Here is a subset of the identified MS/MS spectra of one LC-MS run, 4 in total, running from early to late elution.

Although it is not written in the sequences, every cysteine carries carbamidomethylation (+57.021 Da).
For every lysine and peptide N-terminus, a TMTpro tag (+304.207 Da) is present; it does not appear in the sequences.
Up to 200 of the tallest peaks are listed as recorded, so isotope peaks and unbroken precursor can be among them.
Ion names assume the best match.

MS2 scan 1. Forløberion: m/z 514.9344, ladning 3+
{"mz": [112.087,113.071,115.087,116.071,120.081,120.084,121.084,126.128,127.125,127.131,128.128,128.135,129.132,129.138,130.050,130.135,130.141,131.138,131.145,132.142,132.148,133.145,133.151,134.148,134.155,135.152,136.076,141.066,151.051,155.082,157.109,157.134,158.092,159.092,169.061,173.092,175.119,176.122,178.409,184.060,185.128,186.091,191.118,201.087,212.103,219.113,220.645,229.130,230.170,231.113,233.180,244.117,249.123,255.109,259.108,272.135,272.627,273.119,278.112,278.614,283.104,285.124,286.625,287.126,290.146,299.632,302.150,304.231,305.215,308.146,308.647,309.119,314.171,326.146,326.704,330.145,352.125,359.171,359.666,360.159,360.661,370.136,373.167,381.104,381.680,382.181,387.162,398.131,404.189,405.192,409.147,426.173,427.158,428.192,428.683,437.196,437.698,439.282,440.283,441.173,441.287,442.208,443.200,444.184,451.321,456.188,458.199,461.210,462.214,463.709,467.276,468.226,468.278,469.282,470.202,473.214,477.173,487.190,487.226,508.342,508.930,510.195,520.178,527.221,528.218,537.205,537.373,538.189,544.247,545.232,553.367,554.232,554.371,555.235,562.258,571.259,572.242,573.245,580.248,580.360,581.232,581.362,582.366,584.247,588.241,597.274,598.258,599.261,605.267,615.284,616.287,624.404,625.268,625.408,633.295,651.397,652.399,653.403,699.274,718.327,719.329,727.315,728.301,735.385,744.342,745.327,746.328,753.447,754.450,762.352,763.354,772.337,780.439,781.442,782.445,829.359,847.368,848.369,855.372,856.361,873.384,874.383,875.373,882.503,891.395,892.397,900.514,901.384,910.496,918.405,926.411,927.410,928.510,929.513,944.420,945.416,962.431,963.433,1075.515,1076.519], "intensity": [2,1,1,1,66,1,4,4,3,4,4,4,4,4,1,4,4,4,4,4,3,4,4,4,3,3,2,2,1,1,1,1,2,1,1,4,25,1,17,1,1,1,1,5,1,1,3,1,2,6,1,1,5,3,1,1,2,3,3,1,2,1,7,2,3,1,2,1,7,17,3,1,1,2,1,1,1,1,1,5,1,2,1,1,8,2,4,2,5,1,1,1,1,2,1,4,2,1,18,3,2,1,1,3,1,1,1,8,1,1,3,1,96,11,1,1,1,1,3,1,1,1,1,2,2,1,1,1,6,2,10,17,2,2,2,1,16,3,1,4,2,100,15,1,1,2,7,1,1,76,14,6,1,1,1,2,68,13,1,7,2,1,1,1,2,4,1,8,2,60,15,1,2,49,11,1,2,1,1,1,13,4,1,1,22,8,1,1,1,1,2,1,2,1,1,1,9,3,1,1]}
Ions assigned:
m/z 112.087: imm. R-NH3
m/z 113.071: T[Dehydrated]G-CO internal
m/z 120.081: imm. F
m/z 121.084: imm. F M+1
m/z 126.128: reporter ion
m/z 127.125: reporter ion
m/z 127.131: reporter ion
m/z 128.128: reporter ion
m/z 128.135: reporter ion
m/z 129.132: reporter ion
m/z 129.138: reporter ion
m/z 130.135: reporter ion
m/z 130.141: reporter ion
m/z 131.138: reporter ion
m/z 131.145: reporter ion
m/z 132.142: reporter ion
m/z 132.148: reporter ion
m/z 133.145: reporter ion
m/z 133.151: reporter ion
m/z 134.148: reporter ion
m/z 134.155: reporter ion
m/z 135.152: reporter ion
m/z 136.076: imm. Y
m/z 141.066: T[Dehydrated]G internal
m/z 155.082: AT[Dehydrated] internal
m/z 157.109: y_1-H2O
m/z 157.134: LA-CO internal
m/z 158.092: y_1-NH3
m/z 173.092: AE-CO internal
m/z 175.119: y_1
m/z 176.122: y_1 M+1
m/z 185.128: LA internal
m/z 191.118: FA-CO internal
m/z 201.087: AE internal
m/z 212.103: AT[Dehydrated]G internal
m/z 219.113: FA internal
m/z 255.109: T[Dehydrated]GN internal
m/z 272.135: y_2-H2O
m/z 272.627: y_5^2
m/z 273.119: y_2-NH3
m/z 290.146: y_2
m/z 299.632: y_6-NH3^2
m/z 302.150: FAT[Dehydrated] internal
m/z 305.215: cleaved tag
m/z 308.146: y_6^2
m/z 308.647: y_6^2 M+1
m/z 314.171: LAE internal
m/z 326.146: AT[Dehydrated]GN internal
m/z 359.171: FAT[Dehydrated]G internal
m/z 370.136: T[Dehydrated]GND internal
m/z 373.167: y_7-NH3^2
m/z 381.680: y_7^2
m/z 382.181: y_7^2 M+1
m/z 387.162: y_3-NH3
m/z 404.189: y_3
m/z 405.192: y_3 M+1
m/z 437.196: y_8-H2O^2
m/z 437.698: y_8-H2O^2 M+1
m/z 440.283: a_1
m/z 441.287: a_1 M+1
m/z 443.200: y_4-H2O
m/z 444.184: y_4-NH3
m/z 461.210: y_4
m/z 462.214: y_4 M+1
m/z 468.278: b_1
m/z 469.282: b_1 M+1
m/z 508.930: parent-H2O^3
m/z 527.221: y_5-NH3
m/z 544.247: y_5
m/z 553.367: a_2
m/z 554.371: a_2 M+1
m/z 581.362: b_2
m/z 582.366: b_2 M+1
m/z 597.274: y_6-H2O
m/z 598.258: y_6-NH3
m/z 599.261: y_6-NH3 M+1
m/z 615.284: y_6
m/z 616.287: y_6 M+1
m/z 624.404: a_3
m/z 625.408: a_3 M+1
m/z 652.399: b_3
m/z 653.403: b_3 M+1
m/z 744.342: y_7-H2O
m/z 745.327: y_7-NH3
m/z 746.328: y_7-NH3 M+1
m/z 753.447: a_4
m/z 754.450: a_4 M+1
m/z 762.352: y_7
m/z 763.354: y_7 M+1
m/z 781.442: b_4
m/z 782.445: b_4 M+1
m/z 873.384: y_8-H2O
m/z 874.383: y_8-H2O M+1
m/z 891.395: y_8
m/z 892.397: y_8 M+1
m/z 900.514: a_5
m/z 910.496: b_5-H2O
m/z 928.510: b_5
m/z 929.513: b_5 M+1
m/z 944.420: y_9-H2O
m/z 945.416: y_9-H2O M+1
m/z 962.431: y_9
m/z 963.433: y_9 M+1
m/z 1075.515: y_10
m/z 1076.519: y_10 M+1
Interpretation: YLAEFAT[Dehydrated]GNDR [probable]
PTMs: dehydration on T7 | Measured neutral mass: 1541.781 Da

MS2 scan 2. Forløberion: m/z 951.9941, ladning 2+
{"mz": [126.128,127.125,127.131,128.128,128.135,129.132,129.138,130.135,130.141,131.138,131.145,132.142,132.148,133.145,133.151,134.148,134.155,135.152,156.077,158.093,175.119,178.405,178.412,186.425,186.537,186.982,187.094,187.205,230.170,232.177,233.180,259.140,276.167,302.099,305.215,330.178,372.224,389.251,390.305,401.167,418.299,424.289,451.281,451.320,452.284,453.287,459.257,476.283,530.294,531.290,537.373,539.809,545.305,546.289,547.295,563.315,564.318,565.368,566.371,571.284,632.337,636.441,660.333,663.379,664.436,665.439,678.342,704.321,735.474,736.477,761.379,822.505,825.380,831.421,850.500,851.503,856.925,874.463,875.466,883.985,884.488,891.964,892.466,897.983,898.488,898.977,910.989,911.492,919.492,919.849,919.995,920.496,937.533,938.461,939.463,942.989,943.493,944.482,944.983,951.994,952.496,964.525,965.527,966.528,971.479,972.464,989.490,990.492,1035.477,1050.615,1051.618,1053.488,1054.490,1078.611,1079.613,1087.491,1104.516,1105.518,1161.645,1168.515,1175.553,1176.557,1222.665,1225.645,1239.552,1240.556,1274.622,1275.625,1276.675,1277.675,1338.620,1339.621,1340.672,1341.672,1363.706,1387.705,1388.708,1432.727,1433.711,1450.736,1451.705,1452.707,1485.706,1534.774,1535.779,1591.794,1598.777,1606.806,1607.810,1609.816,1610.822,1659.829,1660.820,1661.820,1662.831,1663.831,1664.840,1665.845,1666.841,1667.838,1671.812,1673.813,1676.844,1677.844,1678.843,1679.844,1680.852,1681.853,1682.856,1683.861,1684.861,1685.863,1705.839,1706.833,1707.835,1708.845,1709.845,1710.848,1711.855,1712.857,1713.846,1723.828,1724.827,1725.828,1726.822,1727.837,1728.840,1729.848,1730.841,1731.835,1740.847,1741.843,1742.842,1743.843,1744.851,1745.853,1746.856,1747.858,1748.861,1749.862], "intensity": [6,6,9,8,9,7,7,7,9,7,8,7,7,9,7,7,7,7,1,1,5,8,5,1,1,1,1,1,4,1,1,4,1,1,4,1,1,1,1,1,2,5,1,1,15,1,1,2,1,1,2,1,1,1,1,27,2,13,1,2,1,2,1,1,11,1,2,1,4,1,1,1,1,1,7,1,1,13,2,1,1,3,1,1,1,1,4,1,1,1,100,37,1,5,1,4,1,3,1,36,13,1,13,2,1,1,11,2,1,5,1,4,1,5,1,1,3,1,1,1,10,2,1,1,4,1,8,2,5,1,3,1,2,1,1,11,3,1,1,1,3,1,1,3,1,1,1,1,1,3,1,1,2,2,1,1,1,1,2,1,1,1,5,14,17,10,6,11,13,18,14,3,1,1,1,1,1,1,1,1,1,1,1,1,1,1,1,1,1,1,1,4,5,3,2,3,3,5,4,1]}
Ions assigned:
m/z 126.128: reporter ion
m/z 127.125: reporter ion
m/z 127.131: reporter ion
m/z 128.128: reporter ion
m/z 128.135: reporter ion
m/z 129.132: reporter ion
m/z 129.138: reporter ion
m/z 130.135: reporter ion
m/z 130.141: reporter ion
m/z 131.138: reporter ion
m/z 131.145: reporter ion
m/z 132.142: reporter ion
m/z 132.148: reporter ion
m/z 133.145: reporter ion
m/z 133.151: reporter ion
m/z 134.148: reporter ion
m/z 134.155: reporter ion
m/z 135.152: reporter ion
m/z 158.093: y_1-NH3
m/z 175.119: y_1
m/z 259.140: y_2-NH3
m/z 276.167: y_2
m/z 302.099: ADD internal
m/z 305.215: cleaved tag
m/z 372.224: y_3-NH3
m/z 389.251: y_3
m/z 401.167: VADD internal
m/z 424.289: a_1
m/z 452.284: b_1
m/z 453.287: b_1 M+1
m/z 459.257: y_4-NH3
m/z 476.283: y_4
m/z 537.373: a_2
m/z 545.305: y_5-H2O
m/z 546.289: y_5-NH3
m/z 563.315: y_5
m/z 564.318: y_5 M+1
m/z 565.368: b_2
m/z 566.371: b_2 M+1
m/z 636.441: a_3
m/z 660.333: y_6-H2O
m/z 664.436: b_3
m/z 665.439: b_3 M+1
m/z 678.342: y_6
m/z 735.474: b_4
m/z 736.477: b_4 M+1
m/z 761.379: y_7-CH4SO
m/z 822.505: a_5
m/z 825.380: y_7
m/z 850.500: b_5
m/z 851.503: b_5 M+1
m/z 874.463: y_8-CH4SO
m/z 875.466: y_8-CH4SO M+1
m/z 919.995: parent-CH4SO^2
m/z 920.496: parent-CH4SO^2 M+1
m/z 937.533: a_6
m/z 938.461: y_8
m/z 939.463: y_8 M+1
m/z 942.989: parent-H2O^2
m/z 943.493: parent-H2O^2 M+1
m/z 951.994: parent^2
m/z 952.496: parent^2 M+1
m/z 965.527: b_6
m/z 966.528: b_6 M+1
m/z 989.490: y_9-CH4SO
m/z 990.492: y_9-CH4SO M+1
m/z 1035.477: y_9-H2O
m/z 1050.615: a_7
m/z 1051.618: a_7 M+1
m/z 1053.488: y_9
m/z 1054.490: y_9 M+1
m/z 1078.611: b_7
m/z 1079.613: b_7 M+1
m/z 1104.516: y_10-CH4SO
m/z 1105.518: y_10-CH4SO M+1
m/z 1161.645: b_8-CH4SO
m/z 1168.515: y_10
m/z 1175.553: y_11-CH4SO
m/z 1176.557: y_11-CH4SO M+1
m/z 1225.645: b_8
m/z 1239.552: y_11
m/z 1240.556: y_11 M+1
m/z 1274.622: y_12-CH4SO
m/z 1275.625: y_12-CH4SO M+1
m/z 1276.675: b_9-CH4SO
m/z 1277.675: b_9-CH4SO M+1
m/z 1338.620: y_12
m/z 1339.621: y_12 M+1
m/z 1340.672: b_9
m/z 1341.672: b_9 M+1
m/z 1363.706: b_10-CH4SO
m/z 1387.705: y_13-CH4SO
m/z 1388.708: y_13-CH4SO M+1
m/z 1450.736: b_11-CH4SO
m/z 1451.705: y_13
m/z 1452.707: y_13 M+1
m/z 1609.816: b_12-H2O
m/z 1610.822: b_12-H2O M+1
m/z 1710.848: b_13-H2O
m/z 1711.855: b_13-H2O M+1
m/z 1712.857: b_13-H2O M+2
m/z 1713.846: b_13-H2O M+3
Interpretation: FLVADDIM[Oxidation]DSSLTR [secure]
PTMs: oxidation on M8 | Measured neutral mass: 1901.974 Da | Cleavage: one end was not made by the enzyme

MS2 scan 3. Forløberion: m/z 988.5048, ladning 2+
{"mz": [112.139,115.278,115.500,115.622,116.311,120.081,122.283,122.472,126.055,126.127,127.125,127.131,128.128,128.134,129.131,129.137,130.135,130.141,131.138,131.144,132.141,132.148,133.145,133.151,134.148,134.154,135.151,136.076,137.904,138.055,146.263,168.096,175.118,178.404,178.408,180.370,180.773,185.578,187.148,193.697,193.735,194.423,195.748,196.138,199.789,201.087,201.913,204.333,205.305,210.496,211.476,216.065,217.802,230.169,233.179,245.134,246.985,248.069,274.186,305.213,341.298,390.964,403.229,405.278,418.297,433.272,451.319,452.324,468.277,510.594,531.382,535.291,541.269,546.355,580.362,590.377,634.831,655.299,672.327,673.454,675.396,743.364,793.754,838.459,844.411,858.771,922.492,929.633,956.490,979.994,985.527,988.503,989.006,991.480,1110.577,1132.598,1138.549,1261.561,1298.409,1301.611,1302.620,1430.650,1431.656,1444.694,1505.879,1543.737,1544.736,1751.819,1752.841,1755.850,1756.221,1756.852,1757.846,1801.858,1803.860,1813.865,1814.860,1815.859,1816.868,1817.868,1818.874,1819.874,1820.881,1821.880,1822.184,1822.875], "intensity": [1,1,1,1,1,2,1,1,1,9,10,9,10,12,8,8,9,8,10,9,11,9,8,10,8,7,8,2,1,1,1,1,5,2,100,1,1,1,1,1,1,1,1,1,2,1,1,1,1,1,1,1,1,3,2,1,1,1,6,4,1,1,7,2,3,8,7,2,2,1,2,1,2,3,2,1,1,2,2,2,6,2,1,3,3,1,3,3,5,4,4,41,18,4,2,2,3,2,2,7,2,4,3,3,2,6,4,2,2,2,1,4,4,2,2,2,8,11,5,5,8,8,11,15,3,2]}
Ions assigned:
m/z 120.081: imm. F
m/z 126.127: reporter ion
m/z 127.125: reporter ion
m/z 127.131: reporter ion
m/z 128.128: reporter ion
m/z 128.134: reporter ion
m/z 129.131: reporter ion
m/z 129.137: reporter ion
m/z 130.135: reporter ion
m/z 130.141: reporter ion
m/z 131.138: reporter ion
m/z 131.144: reporter ion
m/z 132.141: reporter ion
m/z 132.148: reporter ion
m/z 133.145: reporter ion
m/z 133.151: reporter ion
m/z 134.148: reporter ion
m/z 134.154: reporter ion
m/z 135.151: reporter ion
m/z 136.076: imm. Y
m/z 175.118: y_1
m/z 274.186: y_2
m/z 305.213: cleaved tag
m/z 403.229: y_3
m/z 405.278: a_1
m/z 433.272: b_1
m/z 546.355: b_2
m/z 655.299: y_6-NH3
m/z 672.327: y_6
m/z 675.396: b_3
m/z 743.364: y_7
m/z 838.459: b_4
m/z 844.411: y_8
m/z 979.994: parent-NH3^2
m/z 985.527: b_5
m/z 988.503: parent^2
m/z 989.006: parent^2 M+1
m/z 991.480: y_9
m/z 1132.598: b_6
m/z 1138.549: y_10
m/z 1301.611: y_11
m/z 1302.620: y_11 M+1
m/z 1430.650: y_12
m/z 1431.656: y_12 M+1
m/z 1543.737: y_13
m/z 1544.736: y_13 M+1
Interpretation: QLEYFFTAGPDEVR [secure]
PTMs: only the fixed ones | Measured neutral mass: 1974.995 Da | Cleavage: one end was not made by the enzyme

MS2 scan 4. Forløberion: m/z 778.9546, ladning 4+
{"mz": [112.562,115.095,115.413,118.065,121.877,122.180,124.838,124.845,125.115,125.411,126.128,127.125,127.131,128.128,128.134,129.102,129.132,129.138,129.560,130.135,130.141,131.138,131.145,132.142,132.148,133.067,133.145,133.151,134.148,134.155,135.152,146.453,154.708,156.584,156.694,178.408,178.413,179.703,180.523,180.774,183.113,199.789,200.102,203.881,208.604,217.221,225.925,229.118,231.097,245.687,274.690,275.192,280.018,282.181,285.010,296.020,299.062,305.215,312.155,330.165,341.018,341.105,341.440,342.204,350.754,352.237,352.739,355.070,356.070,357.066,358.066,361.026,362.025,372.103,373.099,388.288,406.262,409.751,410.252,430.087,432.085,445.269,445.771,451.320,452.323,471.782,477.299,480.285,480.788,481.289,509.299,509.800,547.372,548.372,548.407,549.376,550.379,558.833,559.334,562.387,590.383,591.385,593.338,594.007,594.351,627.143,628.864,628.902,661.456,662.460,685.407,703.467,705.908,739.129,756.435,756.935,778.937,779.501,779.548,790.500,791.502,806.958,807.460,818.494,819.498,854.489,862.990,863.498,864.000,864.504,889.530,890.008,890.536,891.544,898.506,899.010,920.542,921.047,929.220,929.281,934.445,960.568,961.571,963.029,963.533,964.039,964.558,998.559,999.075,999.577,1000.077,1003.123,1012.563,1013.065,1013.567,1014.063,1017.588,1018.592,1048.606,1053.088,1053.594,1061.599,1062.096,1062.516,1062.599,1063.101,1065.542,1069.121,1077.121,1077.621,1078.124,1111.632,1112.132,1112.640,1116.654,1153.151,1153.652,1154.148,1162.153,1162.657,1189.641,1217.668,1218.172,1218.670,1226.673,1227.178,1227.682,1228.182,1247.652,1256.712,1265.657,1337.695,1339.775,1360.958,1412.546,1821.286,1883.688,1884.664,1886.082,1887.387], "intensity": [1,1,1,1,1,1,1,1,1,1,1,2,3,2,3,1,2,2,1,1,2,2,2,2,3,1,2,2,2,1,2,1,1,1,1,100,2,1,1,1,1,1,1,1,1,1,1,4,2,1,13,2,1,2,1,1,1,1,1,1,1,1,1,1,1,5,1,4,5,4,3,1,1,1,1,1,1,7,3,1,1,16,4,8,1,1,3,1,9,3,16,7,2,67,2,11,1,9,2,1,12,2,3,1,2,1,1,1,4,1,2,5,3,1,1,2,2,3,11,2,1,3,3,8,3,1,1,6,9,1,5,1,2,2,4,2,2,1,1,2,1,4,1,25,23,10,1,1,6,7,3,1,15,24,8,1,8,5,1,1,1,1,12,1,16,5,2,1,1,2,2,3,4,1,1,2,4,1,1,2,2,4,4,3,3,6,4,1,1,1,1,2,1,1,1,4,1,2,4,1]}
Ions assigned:
m/z 126.128: reporter ion
m/z 127.125: reporter ion
m/z 127.131: reporter ion
m/z 128.128: reporter ion
m/z 128.134: reporter ion
m/z 129.132: reporter ion
m/z 129.138: reporter ion
m/z 130.135: reporter ion
m/z 130.141: reporter ion
m/z 131.138: reporter ion
m/z 131.145: reporter ion
m/z 132.142: reporter ion
m/z 132.148: reporter ion
m/z 133.145: reporter ion
m/z 133.151: reporter ion
m/z 134.148: reporter ion
m/z 134.155: reporter ion
m/z 135.152: reporter ion
m/z 200.102: AAG internal
m/z 274.690: y_2^2
m/z 275.192: y_2^2 M+1
m/z 305.215: cleaved tag
m/z 312.155: VTE-H2O internal
m/z 330.165: VTE internal
m/z 342.204: LLD internal
m/z 406.262: b_1
m/z 451.320: y_1
m/z 452.323: y_1 M+1
m/z 477.299: b_2
m/z 548.372: y_2
m/z 549.376: y_2 M+1
m/z 550.379: y_2 M+2
m/z 562.387: a_3
m/z 590.383: b_3
m/z 591.385: b_3 M+1
m/z 661.456: y_3
m/z 662.460: y_3 M+1
m/z 703.467: b_4
m/z 705.908: y_10^2
m/z 756.435: y_11^2
m/z 756.935: y_11^2 M+1
m/z 790.500: y_4
m/z 791.502: y_4 M+1
m/z 806.958: y_12^2
m/z 807.460: y_12^2 M+1
m/z 818.494: b_5
m/z 819.498: b_5 M+1
m/z 854.489: y_13-H2O^2
m/z 863.498: y_13^2
m/z 864.000: y_13^2 M+1
m/z 864.504: y_13^2 M+2
m/z 889.530: b_6
m/z 890.536: b_6 M+1
m/z 891.544: y_5
m/z 960.568: b_7
m/z 961.571: b_7 M+1
m/z 999.075: y_16^2
m/z 999.577: y_16^2 M+1
m/z 1000.077: y_16^2 M+2
m/z 1017.588: b_8
m/z 1018.592: b_8 M+1
m/z 1048.606: y_17^2
m/z 1077.121: y_18^2
m/z 1077.621: y_18^2 M+1
m/z 1078.124: y_18^2 M+2
m/z 1116.654: b_9
m/z 1256.712: b_11-H2O
m/z 1339.775: y_9
Interpretation: TALLDAAGVASLLTTAEVVVTEIPK with a sodium ion in place of a proton (+21.982 Da) (unlocalised) [probable]
Measured neutral mass: 3111.789 Da

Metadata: The sample analysed here came from Homo sapiens. Digestion protease: trypsin. Precursors were fragmented using HCD; instrument: Orbitrap Fusion Lumos.